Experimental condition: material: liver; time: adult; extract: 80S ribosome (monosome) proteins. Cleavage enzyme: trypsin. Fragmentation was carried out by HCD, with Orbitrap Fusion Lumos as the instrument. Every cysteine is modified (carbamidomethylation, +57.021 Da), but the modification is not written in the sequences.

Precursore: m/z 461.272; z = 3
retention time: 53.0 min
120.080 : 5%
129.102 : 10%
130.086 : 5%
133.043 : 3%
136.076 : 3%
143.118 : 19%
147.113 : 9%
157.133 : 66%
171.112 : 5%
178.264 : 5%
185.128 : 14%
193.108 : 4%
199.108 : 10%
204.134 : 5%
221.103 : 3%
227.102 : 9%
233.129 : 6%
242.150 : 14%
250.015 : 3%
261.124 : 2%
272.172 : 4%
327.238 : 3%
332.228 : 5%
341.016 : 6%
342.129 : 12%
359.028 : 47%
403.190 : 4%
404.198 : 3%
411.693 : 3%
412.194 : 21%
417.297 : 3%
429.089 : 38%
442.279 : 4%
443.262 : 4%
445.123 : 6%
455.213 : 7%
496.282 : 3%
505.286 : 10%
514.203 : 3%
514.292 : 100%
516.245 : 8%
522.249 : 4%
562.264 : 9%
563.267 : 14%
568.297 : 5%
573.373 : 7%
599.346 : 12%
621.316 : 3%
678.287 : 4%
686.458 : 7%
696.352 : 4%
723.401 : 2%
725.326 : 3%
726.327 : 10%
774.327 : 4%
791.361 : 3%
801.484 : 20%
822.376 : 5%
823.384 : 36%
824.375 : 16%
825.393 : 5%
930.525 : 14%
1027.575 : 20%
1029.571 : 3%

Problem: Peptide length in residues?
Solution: Length: 13 residues.

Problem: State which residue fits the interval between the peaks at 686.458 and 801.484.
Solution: A residue mass of 115.027, that of aspartate (D), matches the observed gap of 115.026.

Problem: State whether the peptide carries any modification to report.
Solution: No reportable modification.

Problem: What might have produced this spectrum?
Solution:
- AIGLPEDLIQKGK 0.99

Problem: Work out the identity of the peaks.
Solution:
m/z 129.102: y1-H2O
m/z 130.086: y1-NH3
m/z 143.118: int(IG-CO)
m/z 147.113: y1
m/z 157.133: a2
m/z 171.112: int(IG)
m/z 185.128: b2
m/z 199.108: int(PE-CO)
m/z 204.134: y2
m/z 227.102: int(PE)
m/z 242.150: b3
m/z 332.228: y3
m/z 342.129: int(PED)
m/z 442.279: y4-H2O
m/z 443.262: y4-NH3
m/z 455.213: int(LPED)
m/z 505.286: y9-H2O++
m/z 514.292: y9++
m/z 568.297: int(PEDLI)
m/z 573.373: y5
m/z 599.346: y11++
m/z 686.458: y6
m/z 696.352: b7
m/z 801.484: y7
m/z 930.525: y8
m/z 1027.575: y9

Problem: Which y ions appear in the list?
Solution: y1, y2, y3, y5, y6, y7, y8, y9 and y11.

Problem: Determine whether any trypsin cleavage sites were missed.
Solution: 1 missed: after K11.

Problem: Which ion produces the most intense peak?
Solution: At m/z 514.292: y9++, corresponding to the last 9 residues (PEDLIQKGK), charge 2+.

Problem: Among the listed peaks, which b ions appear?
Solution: b2, b3 and b7.